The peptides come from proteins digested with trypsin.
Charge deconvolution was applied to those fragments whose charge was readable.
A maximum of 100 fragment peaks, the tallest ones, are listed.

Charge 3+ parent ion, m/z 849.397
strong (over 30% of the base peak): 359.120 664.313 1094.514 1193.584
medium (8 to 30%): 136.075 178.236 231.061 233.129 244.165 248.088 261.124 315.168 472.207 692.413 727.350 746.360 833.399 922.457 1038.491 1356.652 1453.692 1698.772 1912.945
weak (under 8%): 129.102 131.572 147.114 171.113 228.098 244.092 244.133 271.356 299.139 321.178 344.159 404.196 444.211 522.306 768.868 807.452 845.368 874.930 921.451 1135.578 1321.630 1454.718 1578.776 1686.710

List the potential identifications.
DDQIYYGIEQGETLKEPYC[+57.0215]PK, probability 99%

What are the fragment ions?
129.102 is y1-18 | 136.075 is imm. Y | 147.114 is y1 | 171.113 is int. GI | 231.061 is b2 | 233.129 is int. PY-28 | 244.092 is int. DQ | 244.165 is y2 | 261.124 is int. PY | 359.120 is b3 | 404.196 is y3 | 444.211 is a4 | 472.207 is b4 | 664.313 is y5 | 874.930 is y15(2+) | 921.451 is y7 | 1135.578 is y9 | 1321.630 is y11